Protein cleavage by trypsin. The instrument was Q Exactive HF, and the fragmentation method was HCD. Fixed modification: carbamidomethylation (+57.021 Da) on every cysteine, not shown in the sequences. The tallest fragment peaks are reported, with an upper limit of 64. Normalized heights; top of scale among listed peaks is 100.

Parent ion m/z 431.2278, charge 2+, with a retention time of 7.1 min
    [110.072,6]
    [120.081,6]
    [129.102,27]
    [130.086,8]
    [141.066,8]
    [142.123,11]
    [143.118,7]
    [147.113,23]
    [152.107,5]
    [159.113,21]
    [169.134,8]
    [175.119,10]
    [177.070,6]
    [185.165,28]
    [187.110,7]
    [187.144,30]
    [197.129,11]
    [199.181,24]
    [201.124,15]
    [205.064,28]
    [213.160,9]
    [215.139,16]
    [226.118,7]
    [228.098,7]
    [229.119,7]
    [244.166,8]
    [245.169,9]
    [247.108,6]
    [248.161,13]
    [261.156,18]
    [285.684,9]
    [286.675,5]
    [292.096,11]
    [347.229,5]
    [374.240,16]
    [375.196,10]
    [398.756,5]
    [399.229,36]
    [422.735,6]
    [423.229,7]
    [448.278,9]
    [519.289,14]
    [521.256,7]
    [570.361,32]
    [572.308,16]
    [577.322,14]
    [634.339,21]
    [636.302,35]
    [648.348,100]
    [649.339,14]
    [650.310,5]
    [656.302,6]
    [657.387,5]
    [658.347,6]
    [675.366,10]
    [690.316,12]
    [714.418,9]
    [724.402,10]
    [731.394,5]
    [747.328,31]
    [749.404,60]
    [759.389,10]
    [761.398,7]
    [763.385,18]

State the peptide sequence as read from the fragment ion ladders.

Precursor m/z = 431.2278, charge = 2+, neutral mass = 860.441 Da.

We read the y series from the C-terminus, starting from water plus a proton (19.018):
y1 147.113: +128.095 = K
y2 261.156: +114.043 = N
y3 374.240: +113.084 = L/I
y5 570.361: +196.121 = perhaps P + V (order unknown)
y6 657.387: +87.026 = S
y7 714.418: +57.031 = G
Intact peptide (MH+) less the final y ion: 147.03 = M(+15.99)

b ladder as read from the N-terminus, with a proton (1.007) as the base:
b2 205.064: +204.057 = perhaps G + M(+15.99) (order unknown)
b3 292.096: +87.032 = S

Together the steps give M(ox)GS<196.121>LNK, with each open stretch written as its mass. Leu and Ile weigh the same, so both are written L.

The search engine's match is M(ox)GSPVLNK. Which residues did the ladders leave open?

Gap 196.121 -> PV (196.121)
The whole peptide comes to 860.443 Da, against 860.441 measured.

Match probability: 0.99
Fragment assignments:
399.229 precursor-CH4SO++
570.361 y5
205.064 b2
129.102 y1-H2O
147.113 y1
261.156 y2
374.240 y3
292.096 b3
714.418 y7
285.684 y5++
130.086 y1-NH3
141.066 b2-CH4SO
228.098 b3-CH4SO
177.070 a2
657.387 y6
Probably mixed in: LTAETVTK/2 at m/z 431.75, with b2 215.139, y2 248.161, y3 347.229, y4 448.278, y5 577.322, y7 749.404